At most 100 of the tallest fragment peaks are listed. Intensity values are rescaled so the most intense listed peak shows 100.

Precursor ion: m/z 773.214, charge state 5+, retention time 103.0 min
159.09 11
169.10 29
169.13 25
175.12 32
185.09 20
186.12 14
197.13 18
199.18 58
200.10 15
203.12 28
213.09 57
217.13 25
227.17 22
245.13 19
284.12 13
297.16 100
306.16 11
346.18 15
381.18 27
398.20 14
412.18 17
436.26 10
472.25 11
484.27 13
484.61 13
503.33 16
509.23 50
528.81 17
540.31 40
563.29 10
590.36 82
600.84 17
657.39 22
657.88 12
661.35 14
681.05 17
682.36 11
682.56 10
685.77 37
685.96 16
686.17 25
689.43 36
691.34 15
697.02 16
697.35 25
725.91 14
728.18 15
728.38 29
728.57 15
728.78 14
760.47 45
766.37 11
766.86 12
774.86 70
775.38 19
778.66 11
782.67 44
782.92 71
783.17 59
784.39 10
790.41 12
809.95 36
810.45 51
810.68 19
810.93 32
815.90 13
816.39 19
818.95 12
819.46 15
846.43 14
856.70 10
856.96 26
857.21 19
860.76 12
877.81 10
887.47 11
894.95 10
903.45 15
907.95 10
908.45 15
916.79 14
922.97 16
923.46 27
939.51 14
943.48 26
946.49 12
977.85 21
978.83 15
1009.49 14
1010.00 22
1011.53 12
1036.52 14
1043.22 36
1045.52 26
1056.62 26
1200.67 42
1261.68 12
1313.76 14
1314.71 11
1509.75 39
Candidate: LLPDPAQPVDADTLARPASSLDPAHIGSPAQAVSSLKR [probable, 90%]
Calculated mass: 3861.0385 Da; Bond coverage: 14 of 37; Organism: Ruegeria pomeroyi; Precursor neutral mass: 3861.034 Da; Stretches of unproven order: P3-Q7, P8-V9, A11-D22, P23-A24, G27-S28, P29-Q31, S35-K37
Explained peaks: [(175.12, "y1"), (199.18, "a2"), (227.17, "b2"), (284.12, "internal-DPA"), (297.16, "internal-PAQ"), (306.16, "internal-PAH"), (381.18, "internal-PDPA"), (412.18, "internal-DPAQ"), (436.26, "y8-NH3^2"), (484.27, "y14^3"), (484.61, "y14^3 isotope"), (503.33, "y4"), (509.23, "internal-PDPAQ"), (528.81, "y10^2"), (540.31, "y16^3"), (563.29, "internal-PAHIGS"), (590.36, "y5"), (600.84, "y12^2"), (657.39, "y13^2"), (689.43, "y6"), (725.91, "y14^2"), (760.47, "y7"), (809.95, "y16^2"), (939.51, "y28^3"), (977.85, "y29^3"), (1043.22, "y31^3"), (1056.62, "y10"), (1200.67, "y12"), (1313.76, "y13")]

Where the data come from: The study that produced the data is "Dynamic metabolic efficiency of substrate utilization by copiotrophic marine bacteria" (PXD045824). Species in the dataset: Alteromonas macleodii and Ruegeria pomeroyi DSS-3. The sample was digested using trypsin. Which instrument? Orbitrap Fusion.